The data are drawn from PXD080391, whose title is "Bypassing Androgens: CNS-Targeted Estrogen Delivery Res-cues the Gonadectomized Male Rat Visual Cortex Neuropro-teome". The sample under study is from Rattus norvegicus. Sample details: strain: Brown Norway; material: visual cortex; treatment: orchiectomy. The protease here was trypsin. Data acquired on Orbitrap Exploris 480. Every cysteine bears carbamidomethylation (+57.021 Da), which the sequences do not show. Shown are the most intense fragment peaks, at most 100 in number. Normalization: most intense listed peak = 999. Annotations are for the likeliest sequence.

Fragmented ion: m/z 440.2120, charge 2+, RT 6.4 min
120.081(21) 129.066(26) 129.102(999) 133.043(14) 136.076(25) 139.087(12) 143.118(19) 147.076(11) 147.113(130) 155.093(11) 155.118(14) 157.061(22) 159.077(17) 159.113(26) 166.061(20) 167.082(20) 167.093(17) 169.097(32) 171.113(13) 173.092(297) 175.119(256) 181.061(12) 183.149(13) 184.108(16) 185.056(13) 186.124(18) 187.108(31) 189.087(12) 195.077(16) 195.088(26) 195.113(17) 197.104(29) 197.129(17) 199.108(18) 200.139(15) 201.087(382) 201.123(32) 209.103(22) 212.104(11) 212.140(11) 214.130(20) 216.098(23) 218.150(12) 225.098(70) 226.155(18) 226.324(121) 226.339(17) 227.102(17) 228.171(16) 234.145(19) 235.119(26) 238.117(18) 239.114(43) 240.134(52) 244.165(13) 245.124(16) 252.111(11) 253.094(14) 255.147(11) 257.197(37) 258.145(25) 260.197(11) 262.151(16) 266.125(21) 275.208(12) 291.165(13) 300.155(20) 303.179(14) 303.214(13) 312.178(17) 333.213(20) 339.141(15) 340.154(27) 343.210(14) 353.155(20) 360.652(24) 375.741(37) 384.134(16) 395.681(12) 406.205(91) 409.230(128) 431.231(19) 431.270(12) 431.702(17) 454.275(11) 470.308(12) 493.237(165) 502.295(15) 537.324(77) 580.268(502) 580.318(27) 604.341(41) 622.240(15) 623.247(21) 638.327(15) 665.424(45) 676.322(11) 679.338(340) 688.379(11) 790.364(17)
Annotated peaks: VS-CO internal at 159.113; VS-H2O internal at 169.097; a2 at 173.092; y1 at 175.119; VS internal at 187.108; b2 at 201.087; y5-H2O(2+) at 238.117; y2-NH3 at 245.124; y2 at 262.151; b3 at 300.155; y4 at 406.205; p-NH3(2+) at 431.702; y5 at 493.237; y6 at 580.268; y7 at 679.338; y8-H2O at 790.364
Plausible peptides:
#1 AEVSSGSSR, 99%
PTMs: none
Molecular formula: C33H58N12O16
Theoretical neutral mass: 878.4094 Da
Precursor mass error: +0.1 ppm
Cleavages seen: 6 of 8
Observed mass: 878.409 Da